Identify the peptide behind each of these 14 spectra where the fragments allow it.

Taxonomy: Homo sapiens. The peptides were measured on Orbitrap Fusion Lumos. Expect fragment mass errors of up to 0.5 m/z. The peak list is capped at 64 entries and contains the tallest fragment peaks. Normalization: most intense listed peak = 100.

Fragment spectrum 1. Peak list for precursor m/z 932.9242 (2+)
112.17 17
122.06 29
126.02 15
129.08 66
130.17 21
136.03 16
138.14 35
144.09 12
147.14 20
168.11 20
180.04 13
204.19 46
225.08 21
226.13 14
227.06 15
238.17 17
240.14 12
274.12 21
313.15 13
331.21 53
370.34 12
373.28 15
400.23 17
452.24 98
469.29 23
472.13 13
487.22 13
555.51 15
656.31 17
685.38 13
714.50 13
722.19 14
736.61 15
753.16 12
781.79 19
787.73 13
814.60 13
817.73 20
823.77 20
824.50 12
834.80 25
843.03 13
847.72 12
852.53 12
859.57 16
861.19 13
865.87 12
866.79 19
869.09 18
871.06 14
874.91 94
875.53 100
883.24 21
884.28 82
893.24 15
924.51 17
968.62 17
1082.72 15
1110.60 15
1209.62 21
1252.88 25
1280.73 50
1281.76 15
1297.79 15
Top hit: unassigned
Observed mass: 1863.834 Da

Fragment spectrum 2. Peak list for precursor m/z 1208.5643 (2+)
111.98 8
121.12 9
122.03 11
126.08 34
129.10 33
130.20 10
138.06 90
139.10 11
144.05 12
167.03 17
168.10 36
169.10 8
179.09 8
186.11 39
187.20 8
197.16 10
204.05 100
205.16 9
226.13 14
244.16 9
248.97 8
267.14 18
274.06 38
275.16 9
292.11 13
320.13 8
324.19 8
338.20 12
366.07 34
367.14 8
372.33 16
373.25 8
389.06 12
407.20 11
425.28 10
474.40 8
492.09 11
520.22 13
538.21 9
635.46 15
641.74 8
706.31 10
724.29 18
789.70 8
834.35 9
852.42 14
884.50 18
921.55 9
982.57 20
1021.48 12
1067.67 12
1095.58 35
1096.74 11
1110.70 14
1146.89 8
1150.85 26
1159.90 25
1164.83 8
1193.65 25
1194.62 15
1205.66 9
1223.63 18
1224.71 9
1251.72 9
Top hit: EHASIDAQSGAGVPNPSTSAS(+79.97)PKK (0.75); or EHASIDAQSGAGVPNPSTS(+79.97)ASPKK (0.15); or EHASIDAQSGAGVPNPST(+79.97)SASPKK (0.05)
Taxon: Homo sapiens
Observed mass: 2415.114 Da
Ion assignments for the first candidate:
129.10 y1-H2O
1159.90 prec-H3PO4²⁺
1193.65 y11
982.57 y9
267.14 b2
884.50 y9-H3PO4
1223.63 b13
724.29 b7
372.33 y3
852.42 b8
520.22 b5-H2O
338.20 b3
1067.67 b11
407.20 b4-H2O
706.31 b7-H2O
425.28 b4
921.55 b9-H2O
1205.66 b13-H2O
1251.72 y13-H3PO4
834.35 b8-H2O
1224.71 b13 iso1
538.21 b5
320.13 b3-H2O

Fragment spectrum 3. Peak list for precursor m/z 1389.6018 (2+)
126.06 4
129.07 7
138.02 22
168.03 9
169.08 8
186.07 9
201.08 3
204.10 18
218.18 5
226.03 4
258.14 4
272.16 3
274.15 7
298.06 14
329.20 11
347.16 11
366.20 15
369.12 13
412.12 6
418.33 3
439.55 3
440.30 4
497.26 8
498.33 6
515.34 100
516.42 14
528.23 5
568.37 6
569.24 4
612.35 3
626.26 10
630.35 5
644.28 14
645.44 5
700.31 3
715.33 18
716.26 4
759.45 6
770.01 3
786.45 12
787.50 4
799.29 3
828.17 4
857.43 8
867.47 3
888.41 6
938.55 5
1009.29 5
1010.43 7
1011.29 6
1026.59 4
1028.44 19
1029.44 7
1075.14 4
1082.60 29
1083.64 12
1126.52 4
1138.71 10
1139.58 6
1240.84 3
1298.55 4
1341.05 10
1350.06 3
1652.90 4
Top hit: AEGAATEEEGT(+79.97)PKESEPQAAAEPAEAK (0.80); or AEGAATEEEGTPKES(+79.97)EPQAAAEPAEAK (0.15)
Taxon: Homo sapiens
Observed mass: 2777.189 Da
Ion assignments for the first candidate:
515.34 y5
1082.60 y11
1028.44 b11-H3PO4
715.33 y7
644.28 y6
516.42 y5 iso1
786.45 y8
1083.64 y11 iso1
329.20 b4
347.16 y3
626.26 y6-H2O
1341.05 prec-H3PO4²⁺
497.26 y5-H2O
857.43 y9
1029.44 b11-H3PO4 iso1
1010.43 y19²⁺
129.07 y1-H2O
759.45 b8
888.41 b9
630.35 b7
645.44 y6 iso1
218.18 y2
1298.55 y13
258.14 b3
787.50 y8 iso1
1652.90 y16
1126.52 b11
716.26 y7 iso1
1075.14 y20²⁺
201.08 b2
612.35 b7-H2O
418.33 y4
1240.84 y25-H3PO4²⁺

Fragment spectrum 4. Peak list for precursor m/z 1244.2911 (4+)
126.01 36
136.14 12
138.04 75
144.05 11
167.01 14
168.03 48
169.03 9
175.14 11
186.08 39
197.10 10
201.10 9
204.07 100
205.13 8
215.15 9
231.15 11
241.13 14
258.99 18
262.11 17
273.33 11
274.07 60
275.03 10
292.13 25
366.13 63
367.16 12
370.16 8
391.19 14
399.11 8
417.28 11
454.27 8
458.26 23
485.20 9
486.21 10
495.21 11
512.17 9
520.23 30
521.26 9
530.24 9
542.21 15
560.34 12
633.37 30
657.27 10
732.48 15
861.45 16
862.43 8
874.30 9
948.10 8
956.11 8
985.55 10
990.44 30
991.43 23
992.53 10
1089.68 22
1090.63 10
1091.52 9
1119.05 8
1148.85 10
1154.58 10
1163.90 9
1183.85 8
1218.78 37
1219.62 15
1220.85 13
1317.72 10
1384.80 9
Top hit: unassigned
Observed mass: 4973.135 Da

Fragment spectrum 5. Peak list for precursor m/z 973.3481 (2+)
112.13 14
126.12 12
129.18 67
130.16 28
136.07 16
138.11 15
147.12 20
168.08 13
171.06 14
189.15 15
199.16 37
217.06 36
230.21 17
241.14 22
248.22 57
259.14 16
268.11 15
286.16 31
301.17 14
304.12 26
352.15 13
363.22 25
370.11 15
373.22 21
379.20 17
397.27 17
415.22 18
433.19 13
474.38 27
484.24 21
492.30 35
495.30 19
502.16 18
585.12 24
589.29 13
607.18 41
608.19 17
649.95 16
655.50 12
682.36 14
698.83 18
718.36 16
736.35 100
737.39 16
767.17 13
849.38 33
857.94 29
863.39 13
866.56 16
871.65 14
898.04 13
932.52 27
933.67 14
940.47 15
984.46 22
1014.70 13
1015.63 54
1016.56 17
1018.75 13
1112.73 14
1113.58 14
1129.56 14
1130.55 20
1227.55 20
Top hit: ESSESTNT(+79.97)T(+79.97)IEDEDTK (0.55); or ESSES(+79.97)TNTT(+79.97)IEDEDTK (0.15); or ESSEST(+79.97)NTT(+79.97)IEDEDTK (0.10); or ESSEST(+79.97)NT(+79.97)TIEDEDTK (0.05)
Taxon: Homo sapiens
Observed mass: 1944.682 Da
Ion assignments for the first candidate:
736.35 y6
129.18 y1-H2O
248.22 y2
607.18 y5
199.16 b2-H2O
217.06 b2
492.30 y4
849.38 y7
286.16 b3-H2O
932.52 y8-H3PO4
304.12 b3
363.22 y3
1227.55 y10-H3PO4
147.12 y1
415.22 b4-H2O
502.16 b5-H2O
608.19 y5 iso1
718.36 y6-H2O or b7-NH3
737.39 y6 iso1
189.15 a2
933.67 y8-H3PO4 iso1
589.29 y5-H2O
433.19 b4

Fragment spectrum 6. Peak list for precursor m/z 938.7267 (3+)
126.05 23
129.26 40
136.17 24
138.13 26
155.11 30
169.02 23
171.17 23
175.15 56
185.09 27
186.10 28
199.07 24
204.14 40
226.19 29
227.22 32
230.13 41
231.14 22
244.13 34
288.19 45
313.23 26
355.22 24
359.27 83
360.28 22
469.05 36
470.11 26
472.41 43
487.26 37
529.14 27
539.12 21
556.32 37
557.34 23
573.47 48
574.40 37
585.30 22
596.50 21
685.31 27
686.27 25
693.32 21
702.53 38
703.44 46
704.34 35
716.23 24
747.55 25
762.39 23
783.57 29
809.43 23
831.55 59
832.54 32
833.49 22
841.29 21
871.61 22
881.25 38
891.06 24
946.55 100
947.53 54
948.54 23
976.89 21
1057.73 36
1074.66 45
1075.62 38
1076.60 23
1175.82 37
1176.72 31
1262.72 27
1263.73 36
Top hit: SSS(+79.97)NESFSSNQSTESTQDEETLALR (0.25); or SS(+79.97)SNESFSSNQSTESTQDEETLALR (0.25); or S(+79.97)SSNESFSSNQSTESTQDEETLALR (0.20); or SSSNES(+79.97)FSSNQSTESTQDEETLALR (0.05)
Observed mass: 2813.158 Da
Ion assignments for the first candidate:
946.55 y8
359.27 y3
831.55 y7
175.15 y1 or b2
947.53 y8 iso1
573.47 y5
703.44 b13-H2O²⁺
1074.66 y9
288.19 y2
472.41 y4
702.53 y6
1075.62 y9 iso1
1175.82 y10
487.26 b5-H3PO4
244.13 b3-H3PO4
832.54 y7 iso1
1176.72 y10 iso1
1262.72 y11
360.28 y3 iso1
585.30 b5

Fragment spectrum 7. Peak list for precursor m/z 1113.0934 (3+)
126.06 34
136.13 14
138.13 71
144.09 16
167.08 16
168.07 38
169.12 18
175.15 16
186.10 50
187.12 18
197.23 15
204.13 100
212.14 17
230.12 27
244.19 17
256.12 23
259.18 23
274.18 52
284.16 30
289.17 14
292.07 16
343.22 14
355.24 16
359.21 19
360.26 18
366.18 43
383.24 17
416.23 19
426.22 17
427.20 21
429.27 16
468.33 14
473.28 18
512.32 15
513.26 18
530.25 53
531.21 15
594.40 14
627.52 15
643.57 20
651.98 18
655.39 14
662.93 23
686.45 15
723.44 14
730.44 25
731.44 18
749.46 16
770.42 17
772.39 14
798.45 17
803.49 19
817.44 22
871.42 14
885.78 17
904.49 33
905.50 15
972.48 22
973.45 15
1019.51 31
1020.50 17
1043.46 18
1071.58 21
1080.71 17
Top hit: unidentified
Observed mass: 3336.258 Da

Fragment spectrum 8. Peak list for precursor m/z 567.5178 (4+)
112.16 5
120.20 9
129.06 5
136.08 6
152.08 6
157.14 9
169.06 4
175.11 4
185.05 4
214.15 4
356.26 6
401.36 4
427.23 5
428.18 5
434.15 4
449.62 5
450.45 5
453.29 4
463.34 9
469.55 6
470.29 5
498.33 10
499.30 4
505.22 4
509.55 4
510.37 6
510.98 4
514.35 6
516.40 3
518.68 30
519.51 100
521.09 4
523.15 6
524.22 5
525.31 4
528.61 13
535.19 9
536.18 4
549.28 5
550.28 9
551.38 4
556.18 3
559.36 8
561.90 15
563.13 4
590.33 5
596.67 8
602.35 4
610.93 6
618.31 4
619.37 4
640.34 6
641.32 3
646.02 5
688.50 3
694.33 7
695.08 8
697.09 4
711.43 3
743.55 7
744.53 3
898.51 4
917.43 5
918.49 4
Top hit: AAAAAAAAAAAPPAPPEGAS(+79.97)PGDSAR (0.98)
Bond coverage: 11 of 25
Taxon: Homo sapiens
Observed mass: 2266.042 Da
Ion assignments:
561.90 y12-H3PO4²⁺
498.33 b7
157.14 y1-H2O
695.08 y14²⁺
743.55 y15²⁺
356.26 b5
640.34 b9
427.23 b6
175.11 y1
602.35 y6
214.15 b3
505.22 y5
499.30 b7 iso1
711.43 b10

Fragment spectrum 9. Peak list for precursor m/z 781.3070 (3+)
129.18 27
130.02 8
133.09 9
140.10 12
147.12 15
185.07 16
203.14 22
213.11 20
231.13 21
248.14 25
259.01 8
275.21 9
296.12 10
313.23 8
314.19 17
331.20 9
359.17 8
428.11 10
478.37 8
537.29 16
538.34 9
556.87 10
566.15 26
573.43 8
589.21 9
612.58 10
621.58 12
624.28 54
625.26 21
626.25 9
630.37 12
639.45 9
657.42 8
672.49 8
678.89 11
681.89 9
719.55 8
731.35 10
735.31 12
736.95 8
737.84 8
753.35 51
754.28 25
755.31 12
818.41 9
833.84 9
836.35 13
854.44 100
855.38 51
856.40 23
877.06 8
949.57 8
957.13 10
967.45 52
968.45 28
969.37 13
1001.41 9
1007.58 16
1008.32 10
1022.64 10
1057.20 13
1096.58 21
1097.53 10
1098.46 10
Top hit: ETTC(+57.02)S(+79.97)KESNEELTESC(+57.02)ETK (0.50); or ETTC(+57.02)SKES(+79.97)NEELTESC(+57.02)ETK (0.40); or ETT(+79.97)C(+57.02)SKESNEELTESC(+57.02)ETK (0.05)
Taxon: Homo sapiens
Observed mass: 2340.899 Da
Ion assignments for the first candidate:
854.44 y7
624.28 y5
967.45 y8
855.38 y7 iso1
753.35 y6
968.45 y8 iso1
754.28 y6 iso1
248.14 y2
203.14 a2
1096.58 y9
231.13 b2
625.26 y5 iso1
213.11 b2-H2O
314.19 b3-H2O
537.29 y4
1007.58 y17-H3PO4²⁺
147.12 y1
836.35 y7-H2O
735.31 y6-H2O
1097.53 y9 iso1
957.13 y16-H3PO4²⁺
818.41 b7-H3PO4
639.45 b11-H3PO4²⁺
359.17 y3-H2O
877.06 y15-H3PO4²⁺

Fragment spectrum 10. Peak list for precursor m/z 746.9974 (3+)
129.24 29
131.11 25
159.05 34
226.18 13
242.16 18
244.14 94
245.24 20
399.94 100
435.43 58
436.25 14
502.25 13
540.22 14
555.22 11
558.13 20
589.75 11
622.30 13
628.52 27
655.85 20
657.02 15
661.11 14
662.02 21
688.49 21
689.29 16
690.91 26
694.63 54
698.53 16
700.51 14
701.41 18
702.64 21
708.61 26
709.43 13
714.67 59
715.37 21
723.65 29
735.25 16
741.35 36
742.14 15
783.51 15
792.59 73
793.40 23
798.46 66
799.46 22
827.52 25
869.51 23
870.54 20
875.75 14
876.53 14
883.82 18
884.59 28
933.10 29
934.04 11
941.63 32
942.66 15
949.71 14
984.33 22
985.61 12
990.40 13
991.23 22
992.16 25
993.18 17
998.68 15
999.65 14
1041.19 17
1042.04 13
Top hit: ASTDNS(+79.97)PSSKAEDAPAKEEPK (0.95)
Bond coverage: 11 of 20
Taxon: Homo sapiens
Observed mass: 2237.970 Da
Ion assignments:
399.94 y7²⁺
244.14 y2
792.59 y15²⁺
798.46 y7
714.67 prec-H3PO4³⁺
435.43 y8²⁺
694.63 y19³⁺
741.35 prec-H2O³⁺
159.05 b2
941.63 y18-H3PO4²⁺
933.10 y17²⁺
992.16 y19-H3PO4²⁺
869.51 y8 or b17²⁺
799.46 y7 iso1
984.33 y9
558.13 b6-H3PO4
701.41 y6
1041.19 y19²⁺
735.25 b7-H2O
998.68 b19²⁺
700.51 y13²⁺
502.25 y4
990.40 y18²⁺
226.18 y2-H2O

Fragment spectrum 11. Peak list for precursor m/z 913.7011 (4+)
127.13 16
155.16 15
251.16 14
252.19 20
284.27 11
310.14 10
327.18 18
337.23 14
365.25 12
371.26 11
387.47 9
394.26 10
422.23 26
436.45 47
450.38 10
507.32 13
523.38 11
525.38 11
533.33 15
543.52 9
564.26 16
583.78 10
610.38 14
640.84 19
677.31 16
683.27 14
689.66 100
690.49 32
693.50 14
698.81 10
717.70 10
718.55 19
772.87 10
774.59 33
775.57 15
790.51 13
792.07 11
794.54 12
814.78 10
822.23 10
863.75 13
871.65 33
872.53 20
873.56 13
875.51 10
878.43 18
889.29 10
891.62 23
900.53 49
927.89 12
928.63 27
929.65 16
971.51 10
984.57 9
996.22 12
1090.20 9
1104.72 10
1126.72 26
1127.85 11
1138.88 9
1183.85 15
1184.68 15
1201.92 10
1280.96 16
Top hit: none found
Observed mass: 3650.775 Da

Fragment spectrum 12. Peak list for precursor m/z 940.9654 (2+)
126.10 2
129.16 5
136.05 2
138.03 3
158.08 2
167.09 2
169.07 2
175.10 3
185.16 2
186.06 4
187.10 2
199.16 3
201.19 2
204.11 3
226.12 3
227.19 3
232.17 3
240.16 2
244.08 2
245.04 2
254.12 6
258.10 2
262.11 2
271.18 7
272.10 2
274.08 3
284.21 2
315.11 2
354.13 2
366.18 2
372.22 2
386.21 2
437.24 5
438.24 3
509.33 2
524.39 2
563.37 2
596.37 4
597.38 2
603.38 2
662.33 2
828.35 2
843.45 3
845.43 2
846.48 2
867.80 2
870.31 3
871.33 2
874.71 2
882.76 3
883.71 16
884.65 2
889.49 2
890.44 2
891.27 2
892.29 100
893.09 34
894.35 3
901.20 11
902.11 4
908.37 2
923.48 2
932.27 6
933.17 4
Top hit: NRPS(+79.97)SGSLIQVVTTEGR (0.35); or NRPSS(+79.97)GSLIQVVTTEGR (0.35); or NRPSSGS(+79.97)LIQVVTTEGR (0.25)
Taxon: Homo sapiens
Observed mass: 1879.916 Da
Ion assignments for the first candidate:
892.29 prec-H3PO4²⁺
883.71 y16²⁺
271.18 b2
254.12 b2-NH3
437.24 b4-H3PO4
232.17 y2
175.10 y1
158.08 y1-NH3
563.37 y5
524.39 b5-H3PO4

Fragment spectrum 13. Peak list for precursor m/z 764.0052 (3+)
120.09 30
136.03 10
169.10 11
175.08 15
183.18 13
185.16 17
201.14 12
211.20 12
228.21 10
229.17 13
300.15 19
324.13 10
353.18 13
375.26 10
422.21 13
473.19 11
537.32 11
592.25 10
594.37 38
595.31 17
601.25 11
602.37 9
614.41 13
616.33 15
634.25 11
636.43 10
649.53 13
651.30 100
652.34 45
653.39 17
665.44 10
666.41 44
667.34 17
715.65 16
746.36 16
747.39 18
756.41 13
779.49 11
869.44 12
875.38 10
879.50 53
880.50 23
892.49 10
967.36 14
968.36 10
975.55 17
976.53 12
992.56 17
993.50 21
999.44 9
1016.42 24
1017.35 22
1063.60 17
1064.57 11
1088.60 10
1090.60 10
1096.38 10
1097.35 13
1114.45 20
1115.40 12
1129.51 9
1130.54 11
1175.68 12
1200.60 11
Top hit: T(+79.97)PDGTENGDFLALDLGGTNFR (0.95)
Bond coverage: 9 of 20
Taxon: Homo sapiens
Observed mass: 2288.994 Da
Ion assignments:
651.30 y6
879.50 y8
652.34 y6 iso1
594.37 y5
120.09 imm(F)
1016.42 b10-H3PO4
880.50 y8 iso1
1114.45 b10
747.39 y7-NH3
1063.60 y10
595.31 y5 iso1
975.55 y9-NH3
992.56 y9
175.08 y1
967.36 b9
353.18 b4-H3PO4
614.41 b11²⁺
1115.40 b10 iso1
976.53 y9-NH3 iso1
537.32 y4
1064.57 y10 iso1
1200.60 b12-H3PO4
968.36 b9 iso1
1096.38 b10-H2O
1129.51 b11-H3PO4

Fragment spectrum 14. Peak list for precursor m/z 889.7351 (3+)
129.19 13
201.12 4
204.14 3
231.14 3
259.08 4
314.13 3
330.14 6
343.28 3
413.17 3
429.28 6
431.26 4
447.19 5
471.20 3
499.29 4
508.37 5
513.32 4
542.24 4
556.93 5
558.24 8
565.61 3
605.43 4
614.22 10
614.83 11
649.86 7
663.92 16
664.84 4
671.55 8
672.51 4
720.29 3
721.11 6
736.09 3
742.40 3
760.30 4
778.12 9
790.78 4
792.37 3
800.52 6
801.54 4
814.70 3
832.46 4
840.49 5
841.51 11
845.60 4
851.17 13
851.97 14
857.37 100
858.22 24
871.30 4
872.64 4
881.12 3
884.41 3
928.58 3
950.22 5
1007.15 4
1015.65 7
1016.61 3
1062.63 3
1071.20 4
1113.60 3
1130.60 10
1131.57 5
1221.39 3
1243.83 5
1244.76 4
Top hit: KANDESNEHSDVIDSQELSKVS(+79.97)R (0.80); or KANDESNEHSDVIDSQELS(+79.97)KVSR (0.10)
Taxon: Homo sapiens
Observed mass: 2666.183 Da
Ion assignments for the first candidate:
857.37 prec-H3PO4³⁺
663.92 b12²⁺
1130.60 y10-H3PO4
614.22 b11²⁺
778.12 b14²⁺
1015.65 y9-H3PO4
429.28 b4
800.52 y7-H3PO4
1131.57 y10-H3PO4 iso1
508.37 y9-H3PO4²⁺
871.30 b8-NH3
1071.20 y19-H3PO4²⁺
928.58 y8-H3PO4
720.29 b13²⁺
343.28 y3-H3PO4
471.20 y4-H3PO4
314.13 b3
1113.60 y9
742.40 b7-NH3
1016.61 y9-H3PO4 iso1